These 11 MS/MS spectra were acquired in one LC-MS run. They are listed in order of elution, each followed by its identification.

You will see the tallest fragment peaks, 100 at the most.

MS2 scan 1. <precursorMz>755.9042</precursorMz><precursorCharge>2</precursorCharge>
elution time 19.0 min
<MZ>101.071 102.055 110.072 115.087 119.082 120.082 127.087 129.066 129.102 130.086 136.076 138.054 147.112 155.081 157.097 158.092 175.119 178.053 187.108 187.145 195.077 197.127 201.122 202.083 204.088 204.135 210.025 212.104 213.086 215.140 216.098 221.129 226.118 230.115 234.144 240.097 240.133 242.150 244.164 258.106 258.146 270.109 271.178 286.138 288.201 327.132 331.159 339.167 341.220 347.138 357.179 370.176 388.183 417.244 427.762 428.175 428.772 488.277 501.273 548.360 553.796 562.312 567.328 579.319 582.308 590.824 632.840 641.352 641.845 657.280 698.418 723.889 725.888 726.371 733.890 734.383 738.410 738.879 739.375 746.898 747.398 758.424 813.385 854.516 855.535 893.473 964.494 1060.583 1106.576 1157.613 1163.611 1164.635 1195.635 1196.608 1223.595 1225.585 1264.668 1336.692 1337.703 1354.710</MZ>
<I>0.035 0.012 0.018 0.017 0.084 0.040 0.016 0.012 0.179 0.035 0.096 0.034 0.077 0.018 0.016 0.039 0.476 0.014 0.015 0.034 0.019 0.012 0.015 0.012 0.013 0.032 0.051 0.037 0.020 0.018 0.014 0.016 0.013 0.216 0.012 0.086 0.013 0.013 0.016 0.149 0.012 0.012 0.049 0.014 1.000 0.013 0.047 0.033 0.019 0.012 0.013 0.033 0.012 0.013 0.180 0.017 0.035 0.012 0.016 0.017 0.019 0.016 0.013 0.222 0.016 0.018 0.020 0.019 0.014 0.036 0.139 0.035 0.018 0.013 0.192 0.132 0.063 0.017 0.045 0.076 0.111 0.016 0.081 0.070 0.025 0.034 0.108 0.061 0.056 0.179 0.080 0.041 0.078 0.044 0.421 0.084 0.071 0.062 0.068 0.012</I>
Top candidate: TQTGPGDRPLAEIR, 0.99
Elemental formula: C63H107N21O22 | Precursor neutral mass: 1509.794 Da
What each peak is:
175.119 → y1
288.201 → y2
417.244 → y3
488.277 → y4
698.418 → y6
854.516 → y7
427.762 → y7^2+
562.312 → y10^2+
590.824 → y11^2+
641.352 → y12^2+
230.115 → b2
331.159 → b3
388.183 → b4
657.280 → b7
813.385 → b8
1223.595 → b12
1336.692 → b13
158.092 → y1-NH3
271.178 → y2-NH3
1106.576 → y10-NH3
553.796 → y10-NH3^2+
1163.611 → y11-NH3
582.308 → y11-NH3^2+
1264.668 → y12-NH3
632.840 → y12-NH3^2+
212.104 → b2-H2O
213.086 → b2-NH3
370.176 → b4-H2O
746.898 → parent-H2O^2+
747.398 → parent-NH3^2+
127.087 → internal GP-CO
155.081 → internal GP
270.109 → internal PGD
327.132 → internal GPGD
101.071 → Imm-Q
102.055 → Imm-E
1337.703 → b13 isotope

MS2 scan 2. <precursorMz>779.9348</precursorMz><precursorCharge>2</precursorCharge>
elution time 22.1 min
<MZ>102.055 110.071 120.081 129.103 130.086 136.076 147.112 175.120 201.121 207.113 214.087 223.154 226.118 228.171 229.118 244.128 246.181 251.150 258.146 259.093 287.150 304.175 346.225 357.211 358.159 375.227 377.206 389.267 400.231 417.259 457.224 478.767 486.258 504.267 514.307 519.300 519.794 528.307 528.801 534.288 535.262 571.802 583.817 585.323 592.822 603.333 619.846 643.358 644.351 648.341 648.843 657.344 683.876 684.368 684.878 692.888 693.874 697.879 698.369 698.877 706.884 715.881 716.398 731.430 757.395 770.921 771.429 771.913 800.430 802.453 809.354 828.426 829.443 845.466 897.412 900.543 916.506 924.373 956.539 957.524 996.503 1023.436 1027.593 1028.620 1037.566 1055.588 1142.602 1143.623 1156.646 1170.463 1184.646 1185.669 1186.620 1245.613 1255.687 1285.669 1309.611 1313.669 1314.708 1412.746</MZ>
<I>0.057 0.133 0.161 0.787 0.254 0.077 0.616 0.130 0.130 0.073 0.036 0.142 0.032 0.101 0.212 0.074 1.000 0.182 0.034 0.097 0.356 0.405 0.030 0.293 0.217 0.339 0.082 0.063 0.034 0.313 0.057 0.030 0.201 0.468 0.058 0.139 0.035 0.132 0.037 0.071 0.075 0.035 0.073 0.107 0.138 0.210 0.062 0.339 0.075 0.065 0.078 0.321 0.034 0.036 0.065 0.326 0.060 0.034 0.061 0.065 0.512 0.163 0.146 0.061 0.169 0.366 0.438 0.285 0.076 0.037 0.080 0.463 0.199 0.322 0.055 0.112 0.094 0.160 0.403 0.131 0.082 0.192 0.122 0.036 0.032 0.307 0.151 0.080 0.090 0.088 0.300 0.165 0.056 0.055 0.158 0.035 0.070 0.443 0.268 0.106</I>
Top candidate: FRLPENAKVEEVK, 0.99
Elemental formula: C70H115N19O21 | Precursor neutral mass: 1557.855 Da
What each peak is:
147.112 → y1
246.181 → y2
375.227 → y3
504.267 → y4
603.333 → y5
731.430 → y6
802.453 → y7
916.506 → y8
1142.602 → y10
571.802 → y10^2+
1255.687 → y11
304.175 → b2
417.259 → b3
514.307 → b4
643.358 → b5
757.395 → b6
828.426 → b7
956.539 → b8
478.767 → b8^2+
1055.588 → b9
528.307 → b9^2+
1184.646 → b10
592.822 → b10^2+
1313.669 → b11
657.344 → b11^2+
1412.746 → b12
706.884 → b12^2+
129.103 → y1-H2O
130.086 → y1-NH3
228.171 → y2-H2O
357.211 → y3-H2O
486.258 → y4-H2O
585.323 → y5-H2O
619.846 → y11-NH3^2+
287.150 → b2-NH3
400.231 → b3-NH3
519.300 → b9-H2O^2+
519.794 → b9-NH3^2+
583.817 → b10-H2O^2+
648.341 → b11-H2O^2+
648.843 → b11-NH3^2+
697.879 → b12-H2O^2+
698.369 → b12-NH3^2+
389.267 → a3
1156.646 → a10
770.921 → parent-H2O^2+
771.429 → parent-NH3^2+
201.121 → internal VE-CO
229.118 → internal VE
259.093 → internal EE
358.159 → internal VEE
457.224 → internal VEEV
102.055 → Imm-E
120.081 → Imm-F
698.877 → b12-NH3^2+ isotope

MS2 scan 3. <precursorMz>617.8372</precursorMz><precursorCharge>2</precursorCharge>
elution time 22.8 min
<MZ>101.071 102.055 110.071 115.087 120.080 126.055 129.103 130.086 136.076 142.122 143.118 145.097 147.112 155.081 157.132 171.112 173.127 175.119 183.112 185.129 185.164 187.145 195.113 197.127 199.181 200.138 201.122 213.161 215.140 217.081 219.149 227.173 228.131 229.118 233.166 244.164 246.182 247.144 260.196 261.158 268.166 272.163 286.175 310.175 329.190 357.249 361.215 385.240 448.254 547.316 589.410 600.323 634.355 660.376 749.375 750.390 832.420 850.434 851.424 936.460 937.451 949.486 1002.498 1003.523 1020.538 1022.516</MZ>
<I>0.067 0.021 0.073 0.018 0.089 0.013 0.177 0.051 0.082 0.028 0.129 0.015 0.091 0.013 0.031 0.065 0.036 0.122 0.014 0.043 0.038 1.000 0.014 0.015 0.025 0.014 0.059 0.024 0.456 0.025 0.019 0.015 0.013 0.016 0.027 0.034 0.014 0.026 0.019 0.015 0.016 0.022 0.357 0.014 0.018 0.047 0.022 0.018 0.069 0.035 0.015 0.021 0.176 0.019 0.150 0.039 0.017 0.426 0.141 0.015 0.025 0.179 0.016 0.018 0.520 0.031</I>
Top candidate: TIAVTDSVSSVR, 0.99
Elemental formula: C51H91N15O20 | Precursor neutral mass: 1233.660 Da
What each peak is:
175.119 → y1
361.215 → y3
448.254 → y4
547.316 → y5
634.355 → y6
749.375 → y7
850.434 → y8
949.486 → y9
1020.538 → y10
215.140 → b2
286.175 → b3
385.240 → b4
832.420 → y8-H2O
1003.523 → y10-NH3
197.127 → b2-H2O
268.166 → b3-H2O
187.145 → a2
357.249 → a4
143.118 → internal AV-CO
157.132 → internal IA-CO
171.112 → internal AV
173.127 → internal VT-CO
183.112 → internal VT-H2O
185.129 → internal IA
201.122 → internal VT
217.081 → internal TD

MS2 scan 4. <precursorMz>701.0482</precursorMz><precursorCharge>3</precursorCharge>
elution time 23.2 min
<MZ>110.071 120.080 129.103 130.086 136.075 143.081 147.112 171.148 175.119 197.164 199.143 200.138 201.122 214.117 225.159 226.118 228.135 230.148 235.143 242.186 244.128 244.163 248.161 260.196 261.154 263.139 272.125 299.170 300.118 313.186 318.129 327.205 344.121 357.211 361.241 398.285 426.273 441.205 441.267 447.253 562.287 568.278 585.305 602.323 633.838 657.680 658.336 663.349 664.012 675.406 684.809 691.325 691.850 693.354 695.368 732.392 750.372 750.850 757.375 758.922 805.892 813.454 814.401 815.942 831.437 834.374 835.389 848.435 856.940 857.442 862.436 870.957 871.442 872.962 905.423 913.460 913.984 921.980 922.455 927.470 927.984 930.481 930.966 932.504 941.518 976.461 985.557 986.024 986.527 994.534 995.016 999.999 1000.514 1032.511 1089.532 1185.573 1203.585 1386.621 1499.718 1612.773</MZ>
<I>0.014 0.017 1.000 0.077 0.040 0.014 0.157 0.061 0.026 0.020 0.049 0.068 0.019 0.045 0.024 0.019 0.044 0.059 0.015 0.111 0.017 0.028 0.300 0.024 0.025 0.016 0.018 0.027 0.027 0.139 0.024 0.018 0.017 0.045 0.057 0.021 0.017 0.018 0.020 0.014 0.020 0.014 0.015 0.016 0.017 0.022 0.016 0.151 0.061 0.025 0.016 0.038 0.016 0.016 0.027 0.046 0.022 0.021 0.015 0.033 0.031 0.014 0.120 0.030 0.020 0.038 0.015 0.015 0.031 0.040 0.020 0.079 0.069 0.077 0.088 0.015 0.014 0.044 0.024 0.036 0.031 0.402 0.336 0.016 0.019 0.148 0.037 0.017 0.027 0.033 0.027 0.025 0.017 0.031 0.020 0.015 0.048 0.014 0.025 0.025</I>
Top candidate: LKDNNLSIRDQESNLITK, 0.99
Elemental formula: C88H153N27O32 | Precursor neutral mass: 2100.123 Da
What each peak is:
147.112 → y1
248.161 → y2
361.241 → y3
675.406 → y6
932.504 → y8
602.323 → y10^2+
758.922 → y13^2+
815.942 → y14^2+
872.962 → y15^2+
930.481 → y16^2+
994.534 → y17^2+
663.349 → y17^3+
242.186 → b2
357.211 → b3
585.305 → b5
757.375 → b13^2+
814.401 → b14^2+
870.957 → b15^2+
129.103 → y1-H2O
130.086 → y1-NH3
230.148 → y2-H2O
921.980 → y16-NH3^2+
986.024 → y17-NH3^2+
225.159 → b2-NH3
568.278 → b5-NH3
805.892 → b14-NH3^2+
862.436 → b15-NH3^2+
695.368 → parent-NH3^3+
344.121 → internal DNN
986.527 → y17-NH3^2+ isotope

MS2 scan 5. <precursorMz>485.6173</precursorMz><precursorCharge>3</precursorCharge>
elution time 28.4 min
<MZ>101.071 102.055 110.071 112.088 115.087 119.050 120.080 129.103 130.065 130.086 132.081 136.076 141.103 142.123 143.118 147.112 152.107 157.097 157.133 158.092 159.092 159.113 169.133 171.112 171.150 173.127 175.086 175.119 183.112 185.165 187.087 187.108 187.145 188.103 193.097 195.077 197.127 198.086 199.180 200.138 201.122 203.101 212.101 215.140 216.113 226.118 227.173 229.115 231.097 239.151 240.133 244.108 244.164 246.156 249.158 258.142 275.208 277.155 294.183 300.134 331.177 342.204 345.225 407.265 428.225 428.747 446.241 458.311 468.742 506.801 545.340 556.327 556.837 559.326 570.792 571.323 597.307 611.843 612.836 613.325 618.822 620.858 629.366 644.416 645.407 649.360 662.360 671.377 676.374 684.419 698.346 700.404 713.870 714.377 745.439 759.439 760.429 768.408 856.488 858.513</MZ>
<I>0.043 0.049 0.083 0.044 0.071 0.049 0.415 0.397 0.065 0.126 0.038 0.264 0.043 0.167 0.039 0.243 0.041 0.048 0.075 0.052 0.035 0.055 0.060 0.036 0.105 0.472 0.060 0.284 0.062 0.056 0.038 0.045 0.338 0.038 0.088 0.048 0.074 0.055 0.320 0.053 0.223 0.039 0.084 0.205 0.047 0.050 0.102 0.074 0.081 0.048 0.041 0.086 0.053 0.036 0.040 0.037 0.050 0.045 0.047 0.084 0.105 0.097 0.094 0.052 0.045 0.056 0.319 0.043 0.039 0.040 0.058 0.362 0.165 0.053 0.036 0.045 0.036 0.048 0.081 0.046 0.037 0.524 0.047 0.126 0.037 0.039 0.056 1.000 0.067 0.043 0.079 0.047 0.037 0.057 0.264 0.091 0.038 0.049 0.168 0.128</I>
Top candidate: ITEVRPDVSLVAR, 0.99
Elemental formula: C63H111N19O20 | Precursor neutral mass: 1453.830 Da
What each peak is:
175.119 → y1
246.156 → y2
345.225 → y3
458.311 → y4
545.340 → y5
644.416 → y6
759.439 → y7
856.488 → y8
428.747 → y8^2+
506.801 → y9^2+
556.327 → y10^2+
620.858 → y11^2+
671.377 → y12^2+
215.140 → b2
158.092 → y1-NH3
611.843 → y11-H2O^2+
197.127 → b2-H2O
187.145 → a2
102.055 → Imm-E
112.088 → Imm-R-NH3

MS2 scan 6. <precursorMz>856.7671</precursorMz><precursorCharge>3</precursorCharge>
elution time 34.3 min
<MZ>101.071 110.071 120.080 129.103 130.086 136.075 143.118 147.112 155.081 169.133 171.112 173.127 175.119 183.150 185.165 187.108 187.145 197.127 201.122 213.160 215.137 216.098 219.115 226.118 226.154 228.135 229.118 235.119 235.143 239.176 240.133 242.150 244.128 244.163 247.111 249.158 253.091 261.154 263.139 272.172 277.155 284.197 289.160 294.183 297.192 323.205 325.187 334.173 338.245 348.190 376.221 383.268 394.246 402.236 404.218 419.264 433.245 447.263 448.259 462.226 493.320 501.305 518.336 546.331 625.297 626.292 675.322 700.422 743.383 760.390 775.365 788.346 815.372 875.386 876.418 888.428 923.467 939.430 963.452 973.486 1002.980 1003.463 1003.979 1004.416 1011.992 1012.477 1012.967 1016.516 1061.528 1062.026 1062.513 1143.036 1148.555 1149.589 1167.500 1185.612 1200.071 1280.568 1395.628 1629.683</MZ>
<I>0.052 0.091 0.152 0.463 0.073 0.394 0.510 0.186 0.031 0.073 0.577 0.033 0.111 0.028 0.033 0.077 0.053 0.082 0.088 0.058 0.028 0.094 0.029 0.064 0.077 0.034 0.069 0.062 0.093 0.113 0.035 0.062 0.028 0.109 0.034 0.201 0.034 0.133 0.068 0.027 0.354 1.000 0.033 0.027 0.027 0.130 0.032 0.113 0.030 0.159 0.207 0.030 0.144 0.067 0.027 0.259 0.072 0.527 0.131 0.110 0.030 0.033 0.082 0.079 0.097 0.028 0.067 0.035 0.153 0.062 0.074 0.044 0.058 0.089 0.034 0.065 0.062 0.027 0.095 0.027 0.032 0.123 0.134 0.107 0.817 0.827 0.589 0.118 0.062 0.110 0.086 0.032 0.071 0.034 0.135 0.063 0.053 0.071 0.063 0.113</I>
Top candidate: AVLYVPPKAPHDLYESYYNSNK, 0.99
Elemental formula: C120H174N28O35 | Precursor neutral mass: 2567.279 Da
What each peak is:
147.112 → y1
261.154 → y2
348.190 → y3
462.226 → y4
625.297 → y5
788.346 → y6
875.386 → y7
1004.416 → y8
1167.500 → y9
1280.568 → y10
1395.628 → y11
815.372 → y13^2+
963.452 → y16^2+
1011.992 → y17^2+
1061.528 → y18^2+
1143.036 → y19^2+
171.112 → b2
284.197 → b3
447.263 → b4
546.331 → b5
129.103 → y1-H2O
130.086 → y1-NH3
244.128 → y2-NH3
1002.980 → y17-H2O^2+
1003.463 → y17-NH3^2+
143.118 → a2
419.264 → a4
518.336 → a5
169.133 → internal VP-CO
185.165 → internal VL-CO
197.127 → internal VP
201.122 → internal DL-CO
213.160 → internal VL
226.154 → internal PK
229.118 → internal DL
235.119 → internal PH
235.143 → internal YV-CO
249.158 → internal LY-CO
253.091 → internal HD
263.139 → internal YV
277.155 → internal LY
294.183 → internal VPP
297.192 → internal PKA
323.205 → internal PPK
376.221 → internal VLY
394.246 → internal PPKA
626.292 → internal PHDLY
110.071 → Imm-H
136.075 → Imm-Y
1062.026 → y18^2+ isotope

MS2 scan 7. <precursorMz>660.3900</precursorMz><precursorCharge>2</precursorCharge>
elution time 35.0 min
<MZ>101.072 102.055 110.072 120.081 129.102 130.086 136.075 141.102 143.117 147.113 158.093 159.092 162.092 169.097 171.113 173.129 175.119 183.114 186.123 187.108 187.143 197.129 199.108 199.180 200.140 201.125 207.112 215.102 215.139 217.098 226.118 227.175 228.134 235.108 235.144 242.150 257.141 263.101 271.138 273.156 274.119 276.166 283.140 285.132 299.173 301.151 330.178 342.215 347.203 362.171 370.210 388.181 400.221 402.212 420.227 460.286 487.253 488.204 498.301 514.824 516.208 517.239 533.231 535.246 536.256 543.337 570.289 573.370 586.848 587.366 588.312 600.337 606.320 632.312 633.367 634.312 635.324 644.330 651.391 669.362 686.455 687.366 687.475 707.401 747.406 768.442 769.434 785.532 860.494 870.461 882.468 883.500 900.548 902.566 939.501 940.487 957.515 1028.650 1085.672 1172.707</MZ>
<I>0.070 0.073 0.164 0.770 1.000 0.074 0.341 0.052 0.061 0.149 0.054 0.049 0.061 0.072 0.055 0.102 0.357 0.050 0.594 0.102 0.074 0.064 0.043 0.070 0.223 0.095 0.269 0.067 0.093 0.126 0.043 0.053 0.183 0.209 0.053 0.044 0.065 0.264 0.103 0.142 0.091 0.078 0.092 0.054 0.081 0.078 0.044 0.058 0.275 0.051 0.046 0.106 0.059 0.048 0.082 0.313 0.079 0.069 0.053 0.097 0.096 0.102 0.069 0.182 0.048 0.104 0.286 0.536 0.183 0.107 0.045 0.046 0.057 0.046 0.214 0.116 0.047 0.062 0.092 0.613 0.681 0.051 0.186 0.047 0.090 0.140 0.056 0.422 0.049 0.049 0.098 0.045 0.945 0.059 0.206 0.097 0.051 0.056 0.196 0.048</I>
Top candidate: FSGKDVILIATR, 0.99
Elemental formula: C60H102N16O17 | Precursor neutral mass: 1318.765 Da
What each peak is:
175.119 → y1
276.166 → y2
347.203 → y3
460.286 → y4
573.370 → y5
686.455 → y6
785.532 → y7
900.548 → y8
1028.650 → y9
514.824 → y9^2+
1085.672 → y10
543.337 → y10^2+
1172.707 → y11
586.848 → y11^2+
235.108 → b2
420.227 → b4
535.246 → b5
634.312 → b6
747.406 → b7
860.494 → b8
158.093 → y1-NH3
330.178 → y3-NH3
217.098 → b2-H2O
274.119 → b3-H2O
402.212 → b4-H2O
517.239 → b5-H2O
207.112 → a2
606.320 → a6
651.391 → parent-H2O^2+
186.123 → internal GK
187.108 → internal DV-CO
199.180 → internal IL-CO
215.102 → internal DV
227.175 → internal IL
273.156 → internal SGK
301.151 → internal GKD
388.181 → internal SGKD
400.221 → internal GKDV
120.081 → Imm-F

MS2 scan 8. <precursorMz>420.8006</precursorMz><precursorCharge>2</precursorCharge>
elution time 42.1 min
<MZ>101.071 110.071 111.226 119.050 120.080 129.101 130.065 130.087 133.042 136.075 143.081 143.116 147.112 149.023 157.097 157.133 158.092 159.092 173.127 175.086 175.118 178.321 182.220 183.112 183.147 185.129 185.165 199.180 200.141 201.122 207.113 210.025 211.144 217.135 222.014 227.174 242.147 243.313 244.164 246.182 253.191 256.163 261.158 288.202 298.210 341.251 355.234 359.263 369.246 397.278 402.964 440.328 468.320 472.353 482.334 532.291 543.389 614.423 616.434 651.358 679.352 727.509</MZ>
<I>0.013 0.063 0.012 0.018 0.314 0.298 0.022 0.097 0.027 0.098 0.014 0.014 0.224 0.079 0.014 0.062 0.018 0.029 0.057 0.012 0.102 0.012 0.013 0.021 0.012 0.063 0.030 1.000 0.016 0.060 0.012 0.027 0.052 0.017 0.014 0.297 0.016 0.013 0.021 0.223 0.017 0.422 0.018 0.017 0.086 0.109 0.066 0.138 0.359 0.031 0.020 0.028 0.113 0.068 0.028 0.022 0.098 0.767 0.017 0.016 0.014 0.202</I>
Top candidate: LLAALLVK, 0.99
Elemental formula: C41H77N9O9 | Precursor neutral mass: 839.587 Da
What each peak is:
147.112 → y1
246.182 → y2
359.263 → y3
472.353 → y4
543.389 → y5
614.423 → y6
727.509 → y7
227.174 → b2
298.210 → b3
369.246 → b4
482.334 → b5
129.101 → y1-H2O
130.087 → y1-NH3
199.180 → a2
143.081 → internal AA
157.133 → internal LA-CO
185.129 → internal LA
256.163 → internal LAA
397.278 → internal ALLV

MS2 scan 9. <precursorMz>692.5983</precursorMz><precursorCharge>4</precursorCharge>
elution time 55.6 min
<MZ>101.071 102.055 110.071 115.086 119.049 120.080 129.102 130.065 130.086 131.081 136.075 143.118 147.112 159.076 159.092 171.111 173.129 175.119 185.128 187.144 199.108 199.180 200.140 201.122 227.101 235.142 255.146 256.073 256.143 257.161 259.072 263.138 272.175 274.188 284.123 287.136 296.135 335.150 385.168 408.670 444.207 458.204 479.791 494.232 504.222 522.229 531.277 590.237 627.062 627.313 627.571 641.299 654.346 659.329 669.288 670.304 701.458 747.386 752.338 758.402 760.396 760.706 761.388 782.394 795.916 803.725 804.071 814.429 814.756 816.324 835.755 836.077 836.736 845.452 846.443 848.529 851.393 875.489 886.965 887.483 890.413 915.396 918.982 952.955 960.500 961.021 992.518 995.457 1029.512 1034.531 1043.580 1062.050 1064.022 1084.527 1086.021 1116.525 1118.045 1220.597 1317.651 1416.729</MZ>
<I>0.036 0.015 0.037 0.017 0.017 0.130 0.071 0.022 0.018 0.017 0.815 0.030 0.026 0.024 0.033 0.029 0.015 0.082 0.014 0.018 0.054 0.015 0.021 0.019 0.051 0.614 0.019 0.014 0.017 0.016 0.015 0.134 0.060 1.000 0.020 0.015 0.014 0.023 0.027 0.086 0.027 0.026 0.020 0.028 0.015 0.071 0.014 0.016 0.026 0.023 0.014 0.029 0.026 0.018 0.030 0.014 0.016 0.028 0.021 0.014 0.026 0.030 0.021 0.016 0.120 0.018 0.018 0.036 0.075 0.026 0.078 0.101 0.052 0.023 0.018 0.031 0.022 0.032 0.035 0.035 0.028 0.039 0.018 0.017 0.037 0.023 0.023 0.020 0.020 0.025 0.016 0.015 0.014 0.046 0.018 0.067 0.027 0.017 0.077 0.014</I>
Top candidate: VYPEGTHFM[+15.9949]VPWFERPIIYDVR, 0.99
Elemental formula: C132H187N31O33S | Precursor neutral mass: 2766.364 Da
What each peak is:
175.119 → y1
274.188 → y2
875.489 → y7
654.346 → y10^2+
747.386 → y11^2+
795.916 → y12^2+
845.452 → y13^2+
918.982 → y14^2+
992.518 → y15^2+
760.396 → y18^3+
835.755 → y20^3+
627.062 → y20^4+
263.138 → b2
995.457 → b16^2+
257.161 → y2-NH3
235.142 → a2
131.081 → internal GT-CO
159.076 → internal GT
199.108 → internal PE-CO
227.101 → internal PE
284.123 → internal PEG
296.135 → internal GTH
385.168 → internal PEGT
522.229 → internal PEGTH
102.055 → Imm-E
110.071 → Imm-H
120.080 → Imm-F
136.075 → Imm-Y
159.092 → Imm-W
627.313 → y20^4+ isotope

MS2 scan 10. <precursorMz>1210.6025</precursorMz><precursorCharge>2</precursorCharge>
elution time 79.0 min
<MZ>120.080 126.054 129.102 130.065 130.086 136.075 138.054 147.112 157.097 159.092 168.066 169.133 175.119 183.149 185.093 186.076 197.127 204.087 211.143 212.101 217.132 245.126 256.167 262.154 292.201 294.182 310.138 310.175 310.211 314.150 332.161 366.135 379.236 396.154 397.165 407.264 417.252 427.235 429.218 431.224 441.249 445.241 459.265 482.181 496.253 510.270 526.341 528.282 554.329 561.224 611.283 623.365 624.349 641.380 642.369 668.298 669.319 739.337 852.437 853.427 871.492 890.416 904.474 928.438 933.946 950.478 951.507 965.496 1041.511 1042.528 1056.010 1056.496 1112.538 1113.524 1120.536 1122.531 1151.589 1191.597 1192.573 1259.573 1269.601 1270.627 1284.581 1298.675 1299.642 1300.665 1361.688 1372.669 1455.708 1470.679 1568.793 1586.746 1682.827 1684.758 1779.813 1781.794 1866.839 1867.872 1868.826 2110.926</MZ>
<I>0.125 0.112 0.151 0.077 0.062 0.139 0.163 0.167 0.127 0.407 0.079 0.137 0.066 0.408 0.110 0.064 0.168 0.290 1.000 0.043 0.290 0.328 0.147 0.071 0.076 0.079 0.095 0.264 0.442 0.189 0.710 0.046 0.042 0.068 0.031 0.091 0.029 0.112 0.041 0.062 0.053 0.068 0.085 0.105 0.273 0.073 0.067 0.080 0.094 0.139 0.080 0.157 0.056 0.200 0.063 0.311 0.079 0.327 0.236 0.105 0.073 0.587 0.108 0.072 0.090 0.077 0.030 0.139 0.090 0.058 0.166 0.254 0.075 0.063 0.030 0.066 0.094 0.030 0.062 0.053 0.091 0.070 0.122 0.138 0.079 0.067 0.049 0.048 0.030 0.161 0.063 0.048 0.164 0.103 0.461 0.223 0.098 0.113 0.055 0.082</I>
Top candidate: IPVPFSPPDGDFWLLAGDWYK, 0.99
Elemental formula: C120H162N24O30 | Precursor neutral mass: 2419.190 Da
What each peak is:
147.112 → y1
310.175 → y2
496.253 → y3
611.283 → y4
668.298 → y5
739.337 → y6
852.437 → y7
965.496 → y8
1151.589 → y9
1298.675 → y10
1470.679 → y12
1779.813 → y15
890.416 → y15^2+
1866.839 → y16
933.946 → y16^2+
1056.010 → y18^2+
211.143 → b2
310.211 → b3
407.264 → b4
554.329 → b5
1122.531 → b11
1269.601 → b12
1455.708 → b13
1568.793 → b14
129.102 → y1-H2O
130.086 → y1-NH3
292.201 → b3-H2O
623.365 → b6-H2O
183.149 → a2
157.097 → internal SP-CO
169.133 → internal PV-CO
185.093 → internal SP
197.127 → internal PV
217.132 → internal PF-CO
245.126 → internal PF
294.182 → internal PVP
310.138 → internal PPD
314.150 → internal PFS-H2O
332.161 → internal PFS
431.224 → internal VPFS
441.249 → internal PVPF
528.282 → internal PVPFS
120.080 → Imm-F
136.075 → Imm-Y
159.092 → Imm-W

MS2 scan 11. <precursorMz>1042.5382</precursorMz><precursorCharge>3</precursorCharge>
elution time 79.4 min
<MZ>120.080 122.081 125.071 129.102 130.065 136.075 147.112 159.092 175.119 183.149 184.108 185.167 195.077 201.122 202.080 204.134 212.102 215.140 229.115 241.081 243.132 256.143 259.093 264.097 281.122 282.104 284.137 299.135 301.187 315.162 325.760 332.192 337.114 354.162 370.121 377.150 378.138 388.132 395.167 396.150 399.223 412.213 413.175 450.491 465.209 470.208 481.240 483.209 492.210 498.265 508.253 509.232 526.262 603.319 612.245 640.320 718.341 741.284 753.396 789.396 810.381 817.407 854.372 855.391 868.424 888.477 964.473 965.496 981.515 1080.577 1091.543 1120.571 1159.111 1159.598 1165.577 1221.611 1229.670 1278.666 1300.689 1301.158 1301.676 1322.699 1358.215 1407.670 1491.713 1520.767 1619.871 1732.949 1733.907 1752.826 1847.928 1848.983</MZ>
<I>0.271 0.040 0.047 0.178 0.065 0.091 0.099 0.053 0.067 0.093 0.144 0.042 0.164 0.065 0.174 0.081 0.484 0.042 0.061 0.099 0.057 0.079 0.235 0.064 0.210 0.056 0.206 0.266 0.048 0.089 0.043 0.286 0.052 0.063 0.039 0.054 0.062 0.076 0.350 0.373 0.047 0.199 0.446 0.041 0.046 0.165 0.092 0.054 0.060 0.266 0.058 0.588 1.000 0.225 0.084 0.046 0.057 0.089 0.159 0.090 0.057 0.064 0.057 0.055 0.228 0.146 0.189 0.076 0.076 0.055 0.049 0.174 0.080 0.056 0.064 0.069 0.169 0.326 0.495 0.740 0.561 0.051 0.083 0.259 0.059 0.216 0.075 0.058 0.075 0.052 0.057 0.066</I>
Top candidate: NPSNLPWGELGIDLVIEGTGVFVDRDGAGK, 0.99
Elemental formula: C139H217N37O45 | Precursor neutral mass: 3124.593 Da
What each peak is:
147.112 → y1
204.134 → y2
332.192 → y4
603.319 → y6
718.341 → y7
817.407 → y8
964.473 → y9
1120.571 → y11
1221.611 → y12
1407.670 → y14
1520.767 → y15
1619.871 → y16
1732.949 → y17
1159.111 → y23^2+
1300.689 → y25^2+
212.102 → b2
299.135 → b3
413.175 → b4
526.262 → b5
1165.577 → b11
1278.666 → b12
1847.928 → b17
129.102 → y1-H2O
315.162 → y4-NH3
195.077 → b2-NH3
281.122 → b3-H2O
282.104 → b3-NH3
395.167 → b4-H2O
396.150 → b4-NH3
508.253 → b5-H2O
509.232 → b5-NH3
184.108 → a2
498.265 → a5
202.080 → internal SN
215.140 → internal EL-CO
243.132 → internal EL
256.143 → internal PW-CO
284.137 → internal PW
399.223 → internal LGID
120.080 → Imm-F
159.092 → Imm-W

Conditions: Organism: Arabidopsis thaliana. Sample conditions: strain: Col-0; material: seedling nuclei; time: 15-day-old seedlings; medium: MS medium with 1% sucrose; extract: nuclear protein extract. Digest: trypsin. Recorded on Q Exactive Plus.